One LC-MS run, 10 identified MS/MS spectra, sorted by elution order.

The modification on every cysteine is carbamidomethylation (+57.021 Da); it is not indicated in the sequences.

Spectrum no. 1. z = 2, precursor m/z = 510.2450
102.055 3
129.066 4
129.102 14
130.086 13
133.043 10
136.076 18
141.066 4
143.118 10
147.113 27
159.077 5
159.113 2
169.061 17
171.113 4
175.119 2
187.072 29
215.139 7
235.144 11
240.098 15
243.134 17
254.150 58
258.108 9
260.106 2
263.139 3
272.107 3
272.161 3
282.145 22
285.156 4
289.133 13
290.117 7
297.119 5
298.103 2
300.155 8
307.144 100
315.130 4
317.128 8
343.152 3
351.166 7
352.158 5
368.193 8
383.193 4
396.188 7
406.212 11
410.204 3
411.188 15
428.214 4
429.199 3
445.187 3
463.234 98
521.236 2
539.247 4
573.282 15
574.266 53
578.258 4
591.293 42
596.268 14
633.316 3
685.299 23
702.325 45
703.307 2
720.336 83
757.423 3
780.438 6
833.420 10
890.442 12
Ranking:
* EGIEQGVCK (very high, 99%)
Formula: C41H70N12O16S | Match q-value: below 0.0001 | Protein's organism: Sulfurospirillum multivorans
Peak assignments: 307.144 y2, 463.234 y4, 720.336 y6, 574.266 y5-NH3, 702.325 y6-H2O, 591.293 y5, 187.072 b2, 147.113 y1, 282.145 b3-H2O, 169.061 b2-H2O, 243.134 internal IE, 411.188 b4-H2O, 240.098 internal EQ-H2O, 129.102 y1-H2O, 596.268 b6-H2O, 289.133 y2-H2O, 130.086 y1-NH3, 890.442 y8, 406.212 y3, 833.420 y7, 143.118 internal GI-CO, 133.043 imm C(cam), 258.108 internal EQ, 317.128 internal GVC, 300.155 b3, 290.117 y2-NH3, 215.139 internal IE-CO, 297.119 internal EQG-H2O, 159.077 a2, 352.158 y6-NH3++, 315.130 internal EQG, 285.156 internal QGV, 171.113 internal GI, 539.247 b5-H2O, 428.214 internal GIEQ, 272.161 a3, 445.187 internal QGVC, 102.055 a1, 429.199 b4, 703.307 y6-NH3, 260.106 internal VC

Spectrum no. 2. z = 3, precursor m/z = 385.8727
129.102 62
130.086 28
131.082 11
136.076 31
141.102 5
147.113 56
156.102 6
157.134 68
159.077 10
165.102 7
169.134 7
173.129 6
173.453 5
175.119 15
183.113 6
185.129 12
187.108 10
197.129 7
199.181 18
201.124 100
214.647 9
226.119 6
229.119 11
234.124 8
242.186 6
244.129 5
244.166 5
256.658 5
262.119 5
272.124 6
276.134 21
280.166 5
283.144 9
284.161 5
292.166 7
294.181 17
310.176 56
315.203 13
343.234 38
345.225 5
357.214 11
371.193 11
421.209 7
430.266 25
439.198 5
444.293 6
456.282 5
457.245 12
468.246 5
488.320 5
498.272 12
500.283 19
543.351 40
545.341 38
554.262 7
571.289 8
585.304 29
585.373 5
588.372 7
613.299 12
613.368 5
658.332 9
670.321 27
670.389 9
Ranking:
* LKDVENFYK (very high, 99%)
Formula: C54H82N12O16 | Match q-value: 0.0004 | Protein's organism: Sulfurospirillum multivorans
Peak assignments: 129.102 y1-H2O, 147.113 y1, 310.176 y2, 136.076 imm Y, 130.086 y1-NH3, 457.245 y3, 357.214 b3, 571.289 y4, 292.166 y2-H2O, 554.262 y4-NH3, 242.186 b2, 284.161 b5-H2O++, 456.282 b4

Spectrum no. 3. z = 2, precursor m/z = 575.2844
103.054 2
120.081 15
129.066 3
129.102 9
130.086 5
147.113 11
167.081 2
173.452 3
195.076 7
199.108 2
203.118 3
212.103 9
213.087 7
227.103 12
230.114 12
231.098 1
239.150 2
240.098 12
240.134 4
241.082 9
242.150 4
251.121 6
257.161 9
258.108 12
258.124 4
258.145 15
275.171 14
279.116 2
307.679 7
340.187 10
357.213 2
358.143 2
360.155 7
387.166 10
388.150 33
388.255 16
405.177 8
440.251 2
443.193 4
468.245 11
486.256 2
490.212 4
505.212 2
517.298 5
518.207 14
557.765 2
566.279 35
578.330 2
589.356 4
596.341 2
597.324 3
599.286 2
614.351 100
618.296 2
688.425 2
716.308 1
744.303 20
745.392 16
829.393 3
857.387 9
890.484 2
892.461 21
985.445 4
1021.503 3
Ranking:
* QEFMPEIQK (very high, 99%)
Formula: C51H80N12O16S | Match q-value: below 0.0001 | Protein's organism: Sulfurospirillum multivorans
Peak assignments: 614.351 y5, 566.279 precursor-H2O++, 388.150 b3-NH3, 892.461 y7, 744.303 b6-H2O, 745.392 y6, 388.255 y3, 120.081 imm F, 258.145 y2-NH3, 518.207 b4-H2O, 275.171 y2, 230.114 a2, 240.098 b2-H2O, 227.103 internal PE, 258.108 b2, 147.113 y1, 468.245 internal PEIQ, 387.166 b3-H2O, 340.187 internal PEI, 241.082 b2-NH3, 257.161 y2-H2O, 857.387 b7-H2O, 129.102 y1-H2O, 405.177 b3, 307.679 y5++, 251.121 internal FM-CO, 130.086 y1-NH3, 517.298 y4, 242.150 internal IQ, 985.445 b8-H2O, 597.324 y5-NH3, 1021.503 y8, 596.341 y5-H2O, 358.143 internal MPE, 279.116 internal FM, 199.108 internal PE-CO, 505.212 internal EFMP

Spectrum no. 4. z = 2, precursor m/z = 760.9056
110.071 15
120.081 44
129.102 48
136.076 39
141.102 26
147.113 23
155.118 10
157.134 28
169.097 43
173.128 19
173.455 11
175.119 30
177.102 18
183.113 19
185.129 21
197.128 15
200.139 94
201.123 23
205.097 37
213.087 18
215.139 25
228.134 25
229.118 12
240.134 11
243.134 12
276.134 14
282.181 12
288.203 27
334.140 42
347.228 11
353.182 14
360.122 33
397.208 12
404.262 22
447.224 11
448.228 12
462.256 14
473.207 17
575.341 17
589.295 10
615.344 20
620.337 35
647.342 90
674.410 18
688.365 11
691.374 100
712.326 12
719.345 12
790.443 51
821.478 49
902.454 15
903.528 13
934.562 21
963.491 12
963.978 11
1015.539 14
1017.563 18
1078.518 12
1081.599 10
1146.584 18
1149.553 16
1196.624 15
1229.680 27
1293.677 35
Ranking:
* NLPDM(ox)IFVIDTVK (very high, 99%)
Formula: C69H113N15O21S | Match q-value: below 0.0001 | Protein's organism: Sulfurospirillum multivorans
Peak assignments: 200.139 a2, 647.342 y11++, 821.478 y7, 129.102 y1-H2O, 120.081 imm F, 1293.677 y11, 360.122 internal PDM(ox), 1229.680 y11-CH4SO, 228.134 b2, 147.113 y1, 934.562 y8, 615.344 y11-CH4SO++, 674.410 y6, 575.341 y5, 473.207 internal LPDM(ox), 1196.624 y10, 462.256 y4, 719.345 internal PDM(ox)IFV, 347.228 y3, 1081.599 y9

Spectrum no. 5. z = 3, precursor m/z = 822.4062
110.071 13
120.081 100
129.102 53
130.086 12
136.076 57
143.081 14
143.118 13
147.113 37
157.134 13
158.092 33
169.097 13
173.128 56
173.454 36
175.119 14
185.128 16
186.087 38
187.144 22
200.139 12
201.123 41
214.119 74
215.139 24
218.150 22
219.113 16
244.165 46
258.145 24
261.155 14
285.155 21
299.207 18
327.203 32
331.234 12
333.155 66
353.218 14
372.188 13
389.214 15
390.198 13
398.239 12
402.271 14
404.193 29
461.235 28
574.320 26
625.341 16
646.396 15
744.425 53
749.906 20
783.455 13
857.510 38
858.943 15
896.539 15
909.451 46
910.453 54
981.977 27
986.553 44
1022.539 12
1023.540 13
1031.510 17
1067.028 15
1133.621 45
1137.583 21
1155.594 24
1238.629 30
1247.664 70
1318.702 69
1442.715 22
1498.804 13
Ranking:
* NAFAVDMAM(ox)GGSSNTVLHMLAIAK (high, 90%)
* NAFAVDM(ox)AMGGSSNTVLHMLAIAK (very low, 10%)
Formula: C105H173N29O33S3 | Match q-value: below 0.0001 | Protein's organism: Sulfurospirillum multivorans
Peak assignments (top candidate): 120.081 imm F, 333.155 b3, 129.102 y1-H2O, 201.123 y2-NH3, 186.087 b2, 147.113 y1, 158.092 a2, 404.193 b4, 981.977 y19++, 218.150 y2, 749.906 y15++, 1031.510 y20++, 896.539 y8, 858.943 y17++, 646.396 y6, 1067.028 y21++, 402.271 y4, 110.071 imm H, 1498.804 y15, 783.455 y7, 200.139 y2-H2O, 331.234 y3, 130.086 y1-NH3
Likely interfering peptide: AAALANFELGLLAENK (2+, m/z 822.95): 143.081 b2, 214.119 b3, 261.155 y2, 327.203 b4, 390.198 y3, 398.239 b5, 461.235 y4, 574.320 y5, 744.425 y7, 857.510 y8, 986.553 y9, 1133.621 y10, 1247.664 y11, 1318.702 y12

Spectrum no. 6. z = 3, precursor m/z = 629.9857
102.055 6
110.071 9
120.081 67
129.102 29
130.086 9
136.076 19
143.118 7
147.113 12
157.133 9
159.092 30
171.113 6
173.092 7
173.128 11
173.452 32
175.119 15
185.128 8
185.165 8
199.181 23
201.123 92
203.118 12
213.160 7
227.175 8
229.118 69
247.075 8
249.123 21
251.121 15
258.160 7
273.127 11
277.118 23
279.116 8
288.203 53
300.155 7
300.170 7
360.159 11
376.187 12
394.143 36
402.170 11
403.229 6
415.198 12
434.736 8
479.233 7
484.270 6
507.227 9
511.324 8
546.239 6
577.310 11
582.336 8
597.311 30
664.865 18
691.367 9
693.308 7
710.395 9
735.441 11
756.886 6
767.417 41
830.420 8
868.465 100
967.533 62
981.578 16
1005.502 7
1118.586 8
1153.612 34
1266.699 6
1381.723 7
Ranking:
* VEFMDLWVTGLGHDIR (very high, 99%)
Formula: C86H130N22O24S | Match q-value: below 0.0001 | Protein's organism: Sulfurospirillum multivorans
Peak assignments: 868.465 y8, 201.123 a2, 229.118 b2, 120.081 imm F, 967.533 y9, 288.203 y2, 767.417 y7, 394.143 internal FMD, 1153.612 y10, 597.311 y5, 159.092 imm W, 277.118 internal EF, 249.123 internal EF-CO, 251.121 internal FM-CO, 175.119 y1, 376.187 b3, 415.198 internal DLW, 360.159 internal MDL, 577.310 y10++, 691.367 y12++, 110.071 imm H, 710.395 y6, 507.227 b4, 247.075 internal MD, 434.736 y8++, 830.420 y14++, 279.116 internal FM, 479.233 a4, 143.118 internal GL-CO, 300.170 internal LW, 1381.723 y12, 1266.699 y11, 546.239 internal MDLW, 756.886 y13++, 102.055 imm E, 403.229 y3, 484.270 y9++, 171.113 internal GL

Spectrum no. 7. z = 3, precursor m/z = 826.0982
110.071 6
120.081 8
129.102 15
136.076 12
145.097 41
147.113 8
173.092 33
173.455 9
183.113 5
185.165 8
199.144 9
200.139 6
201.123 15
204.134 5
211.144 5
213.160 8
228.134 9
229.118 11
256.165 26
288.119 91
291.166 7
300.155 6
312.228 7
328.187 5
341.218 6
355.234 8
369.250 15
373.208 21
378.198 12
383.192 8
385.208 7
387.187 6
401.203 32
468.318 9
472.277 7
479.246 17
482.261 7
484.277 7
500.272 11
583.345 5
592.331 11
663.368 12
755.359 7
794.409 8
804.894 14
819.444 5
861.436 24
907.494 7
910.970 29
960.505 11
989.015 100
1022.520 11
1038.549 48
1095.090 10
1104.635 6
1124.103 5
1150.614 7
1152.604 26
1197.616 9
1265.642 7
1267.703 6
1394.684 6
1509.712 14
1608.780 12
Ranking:
* TADLVGVVIVDEDKDLMALTSSGK (very high, 99%)
Formula: C106H182N26O39S | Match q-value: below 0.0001 | Protein's organism: Sulfurospirillum multivorans
Peak assignments: 989.015 y19++, 288.119 b3, 1038.549 y20++, 145.097 a2, 173.092 b2, 401.203 b4, 910.970 y17++, 256.165 internal VGV, 1152.604 y22++, 861.436 y16++, 373.208 a4, 479.246 y5, 201.123 internal DL-CO, 129.102 y1-H2O, 369.250 internal LVGV, 1509.712 y14, 804.894 y15++, 378.198 y4, 663.368 y7, 1608.780 y15, 592.331 y6, 229.118 internal DL, 960.505 y18++, 500.272 b5, 1022.520 y10, 1095.090 y21++, 199.144 internal VV, 147.113 y1, 185.165 internal LV-CO, 213.160 internal LV, 383.192 b4-H2O, 355.234 internal VGVV, 794.409 y8, 482.261 b5-H2O, 291.166 y3, 312.228 internal VVI, 385.208 internal DLVG, 755.359 y14++, 1150.614 y11, 472.277 a5, 1265.642 y12, 907.494 y9, 1394.684 y13, 300.155 internal ADL, 328.187 internal DLV, 204.134 y2

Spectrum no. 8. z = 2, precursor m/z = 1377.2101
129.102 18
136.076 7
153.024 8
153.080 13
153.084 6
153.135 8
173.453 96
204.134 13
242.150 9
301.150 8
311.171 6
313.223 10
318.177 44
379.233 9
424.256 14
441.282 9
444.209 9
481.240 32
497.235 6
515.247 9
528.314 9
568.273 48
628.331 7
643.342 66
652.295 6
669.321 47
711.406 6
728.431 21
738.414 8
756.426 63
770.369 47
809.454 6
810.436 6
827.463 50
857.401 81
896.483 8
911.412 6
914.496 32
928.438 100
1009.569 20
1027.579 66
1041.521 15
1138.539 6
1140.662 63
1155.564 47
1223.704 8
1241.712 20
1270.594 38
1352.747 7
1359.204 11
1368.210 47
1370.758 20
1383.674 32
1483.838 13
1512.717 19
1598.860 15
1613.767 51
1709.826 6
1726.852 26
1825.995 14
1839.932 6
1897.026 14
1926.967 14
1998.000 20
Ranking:
* KALQSDIASLLTELDNIASTTSYNGK (very high, 99%)
Formula: C118H197N31O44 | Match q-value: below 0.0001 | Protein's organism: Sulfurospirillum multivorans
Peak assignments: 928.438 y9, 857.401 y8, 1027.579 b10, 643.342 b6, 756.426 b7, 1140.662 b11, 1613.767 y15, 827.463 b8, 568.273 y5, 770.369 y7, 1368.210 precursor-H2O++, 669.321 y6, 1155.564 y11, 318.177 y3, 1270.594 y12, 481.240 y4, 914.496 b9, 1383.674 y13, 1726.852 y16, 728.431 a7, 1009.569 b10-H2O, 1998.000 y19, 1241.712 b12, 1370.758 b13, 1512.717 y14, 129.102 y1-H2O, 1598.860 b15, 1041.521 y10, 1926.967 y18, 424.256 b4-NH3, 1825.995 b17, 1897.026 b18, 1483.838 b14, 204.134 y2, 313.223 b3, 444.209 internal LQSD, 242.150 internal LQ, 528.314 b5, 441.282 b4, 738.414 b7-H2O, 301.150 y3-NH3, 896.483 b9-H2O, 1223.704 b12-H2O, 1352.747 b13-H2O, 136.076 imm Y, 1709.826 y16-NH3, 1138.539 y11-NH3, 1839.932 y17, 911.412 y9-NH3, 809.454 b8-H2O, 652.295 y6-NH3, 810.436 b8-NH3

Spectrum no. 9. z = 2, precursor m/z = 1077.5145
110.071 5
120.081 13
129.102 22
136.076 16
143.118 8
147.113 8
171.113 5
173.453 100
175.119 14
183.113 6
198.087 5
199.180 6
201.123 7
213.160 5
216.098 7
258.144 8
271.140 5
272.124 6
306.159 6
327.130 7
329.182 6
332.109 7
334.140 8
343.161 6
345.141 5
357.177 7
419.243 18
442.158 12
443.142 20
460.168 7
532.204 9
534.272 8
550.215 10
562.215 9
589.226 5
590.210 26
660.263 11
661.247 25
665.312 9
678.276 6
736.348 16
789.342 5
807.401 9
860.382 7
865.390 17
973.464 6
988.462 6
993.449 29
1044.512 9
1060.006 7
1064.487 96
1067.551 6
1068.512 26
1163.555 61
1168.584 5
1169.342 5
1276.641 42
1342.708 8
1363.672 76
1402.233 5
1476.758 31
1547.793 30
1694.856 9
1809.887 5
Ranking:
* QSEDFALSLVAQEAMDIMR (very high, 99%)
Formula: C91H148N24O32S2 | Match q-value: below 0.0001 | Protein's organism: Sulfurospirillum multivorans
Peak assignments: 1064.487 y9, 1363.672 y12, 1163.555 y10, 1276.641 y11, 1476.758 y13, 1547.793 y14, 993.449 y8, 590.210 b5-NH3, 1068.512 precursor-H2O++, 661.247 b6-NH3, 443.142 b4-NH3, 419.243 y3, 865.390 y7, 736.348 y6, 175.119 y1, 120.081 imm F, 442.158 b4-H2O, 660.263 b6-H2O, 1694.856 y15, 665.312 y5, 143.118 internal VA-CO, 534.272 y4, 334.140 internal DFA, 327.130 b3-H2O, 460.168 b4, 332.109 internal SED, 201.123 internal LS, 860.382 b8-H2O, 216.098 b2, 183.113 internal LS-H2O, 678.276 b6, 306.159 y2, 973.464 b9-H2O, 345.141 b3, 171.113 internal VA, 589.226 b5-H2O, 1809.887 y16, 198.087 b2-H2O, 213.160 internal LV

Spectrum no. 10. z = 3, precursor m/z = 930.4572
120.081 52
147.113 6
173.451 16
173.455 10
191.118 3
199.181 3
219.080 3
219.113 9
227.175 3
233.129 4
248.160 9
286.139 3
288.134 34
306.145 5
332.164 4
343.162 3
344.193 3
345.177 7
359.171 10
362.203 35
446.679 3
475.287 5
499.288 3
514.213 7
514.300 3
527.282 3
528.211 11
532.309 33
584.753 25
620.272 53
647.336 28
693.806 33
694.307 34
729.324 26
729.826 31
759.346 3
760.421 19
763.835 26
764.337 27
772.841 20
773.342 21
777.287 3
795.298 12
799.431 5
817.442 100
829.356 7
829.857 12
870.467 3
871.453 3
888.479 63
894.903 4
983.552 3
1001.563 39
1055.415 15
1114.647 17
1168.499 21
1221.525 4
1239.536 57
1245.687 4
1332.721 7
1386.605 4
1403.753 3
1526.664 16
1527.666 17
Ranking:
* FPDSTSCPYLAFASMLLAGIDGINTK (high, 95%)
Formula: C125H193N29O39S2 | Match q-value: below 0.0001 | Protein's organism: Sulfurospirillum multivorans
Peak assignments: 817.442 y8, 888.479 y9, 1239.536 b11, 120.081 imm F, 1001.563 y10, 362.203 y3, 288.134 internal FAS-H2O, 532.309 y5, 647.336 y6, 1168.499 b10, 760.421 y7, 1527.666 b14-H2O isotope, 1114.647 y11, 1526.664 b14-H2O, 1055.415 b9, 795.298 b7, 219.113 internal AF, 248.160 y2, 345.177 y3-NH3, 1332.721 y13, 147.113 y1, 799.431 y8-H2O, 306.145 internal FAS, 475.287 y4, 1221.525 b11-H2O, 1386.605 b12, 1245.687 y12, 332.164 a3, 983.552 y10-H2O, 227.175 internal LL, 344.193 y3-H2O, 219.080 internal SM, 870.467 y9-H2O, 191.118 internal AF-CO, 777.287 b7-H2O, 871.453 y9-NH3, 286.139 internal GID, 514.300 y5-H2O, 343.162 internal GIDG, 199.181 internal LL-CO, 1403.753 y14

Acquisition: Organisms in this study: Sulfurospirillum multivorans and Sulfurospirillum cavolei NBRC 109482. Sample details: material: cells; extract: crude extract, short SDS gel cleanup. Proteins were proteolysed with trypsin. MS instrument: Orbitrap Fusion | fragmentation: HCD.